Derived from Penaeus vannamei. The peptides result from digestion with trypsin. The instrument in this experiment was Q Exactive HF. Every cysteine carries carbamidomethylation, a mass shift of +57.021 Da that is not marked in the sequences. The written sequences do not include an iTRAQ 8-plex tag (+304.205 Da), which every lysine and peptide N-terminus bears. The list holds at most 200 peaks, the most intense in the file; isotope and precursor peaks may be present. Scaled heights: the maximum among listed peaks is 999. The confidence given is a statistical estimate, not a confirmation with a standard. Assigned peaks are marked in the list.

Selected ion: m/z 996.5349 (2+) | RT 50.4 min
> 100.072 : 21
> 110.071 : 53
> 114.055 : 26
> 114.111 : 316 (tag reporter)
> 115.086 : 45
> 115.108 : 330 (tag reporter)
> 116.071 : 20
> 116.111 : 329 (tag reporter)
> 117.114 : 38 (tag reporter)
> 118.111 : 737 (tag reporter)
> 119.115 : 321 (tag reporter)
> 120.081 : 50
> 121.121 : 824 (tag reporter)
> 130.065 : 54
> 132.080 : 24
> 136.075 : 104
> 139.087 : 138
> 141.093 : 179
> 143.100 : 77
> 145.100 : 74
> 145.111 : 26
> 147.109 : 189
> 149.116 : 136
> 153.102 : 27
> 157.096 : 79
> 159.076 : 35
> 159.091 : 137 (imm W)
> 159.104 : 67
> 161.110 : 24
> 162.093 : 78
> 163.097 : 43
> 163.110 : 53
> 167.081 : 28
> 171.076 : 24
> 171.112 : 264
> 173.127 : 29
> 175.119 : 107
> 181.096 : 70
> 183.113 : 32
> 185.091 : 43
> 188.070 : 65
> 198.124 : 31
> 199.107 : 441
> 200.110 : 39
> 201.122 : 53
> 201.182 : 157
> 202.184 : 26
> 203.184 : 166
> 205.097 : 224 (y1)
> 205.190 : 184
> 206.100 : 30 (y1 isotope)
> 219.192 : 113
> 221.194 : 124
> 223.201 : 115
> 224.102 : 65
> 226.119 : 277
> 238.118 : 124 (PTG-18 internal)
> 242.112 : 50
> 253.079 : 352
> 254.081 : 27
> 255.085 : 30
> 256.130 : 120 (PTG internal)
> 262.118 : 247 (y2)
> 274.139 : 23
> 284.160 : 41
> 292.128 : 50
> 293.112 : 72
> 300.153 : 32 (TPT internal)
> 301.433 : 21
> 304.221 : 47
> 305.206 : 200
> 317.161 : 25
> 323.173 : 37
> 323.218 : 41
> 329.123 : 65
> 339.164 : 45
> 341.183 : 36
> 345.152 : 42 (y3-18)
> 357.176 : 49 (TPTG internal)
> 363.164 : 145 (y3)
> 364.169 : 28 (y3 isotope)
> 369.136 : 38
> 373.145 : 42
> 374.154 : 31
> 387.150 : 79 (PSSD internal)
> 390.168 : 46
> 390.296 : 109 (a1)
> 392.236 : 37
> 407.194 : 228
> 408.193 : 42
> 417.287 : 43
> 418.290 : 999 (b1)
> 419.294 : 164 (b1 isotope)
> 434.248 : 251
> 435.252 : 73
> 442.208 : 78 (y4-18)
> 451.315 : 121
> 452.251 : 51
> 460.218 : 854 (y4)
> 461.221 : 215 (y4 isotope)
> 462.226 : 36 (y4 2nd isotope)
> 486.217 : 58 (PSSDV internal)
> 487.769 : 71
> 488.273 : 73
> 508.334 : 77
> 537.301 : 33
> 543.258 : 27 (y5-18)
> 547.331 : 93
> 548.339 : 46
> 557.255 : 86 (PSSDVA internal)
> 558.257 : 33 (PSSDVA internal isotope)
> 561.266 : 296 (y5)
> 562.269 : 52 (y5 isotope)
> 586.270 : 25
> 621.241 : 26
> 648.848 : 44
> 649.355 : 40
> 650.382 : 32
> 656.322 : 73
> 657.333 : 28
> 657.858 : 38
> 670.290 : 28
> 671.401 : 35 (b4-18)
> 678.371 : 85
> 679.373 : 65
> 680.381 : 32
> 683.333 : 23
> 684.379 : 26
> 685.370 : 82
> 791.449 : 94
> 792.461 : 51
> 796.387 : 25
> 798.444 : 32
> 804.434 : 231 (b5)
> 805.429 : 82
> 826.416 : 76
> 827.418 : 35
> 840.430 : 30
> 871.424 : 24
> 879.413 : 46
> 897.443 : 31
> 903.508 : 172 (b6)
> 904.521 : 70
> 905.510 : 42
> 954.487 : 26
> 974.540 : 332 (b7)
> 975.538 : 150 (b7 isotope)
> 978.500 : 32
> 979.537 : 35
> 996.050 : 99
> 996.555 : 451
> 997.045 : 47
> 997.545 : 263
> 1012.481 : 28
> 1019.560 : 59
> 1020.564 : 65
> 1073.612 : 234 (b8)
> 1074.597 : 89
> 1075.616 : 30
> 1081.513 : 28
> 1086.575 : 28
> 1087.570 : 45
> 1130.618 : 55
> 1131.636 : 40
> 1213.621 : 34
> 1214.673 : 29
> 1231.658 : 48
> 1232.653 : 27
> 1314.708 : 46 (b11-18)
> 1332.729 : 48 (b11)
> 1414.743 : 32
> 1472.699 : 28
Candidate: LPSSDVAVGTTVTPTGW (prob. 99%)
PTMs: only the fixed ones
Chemical formula: C82[13C]7H142N21[15N]O29
Precursor mass error: +1.7 ppm
Share of listed intensity explained: 47%
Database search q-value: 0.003
Termini: one end was not made by the enzyme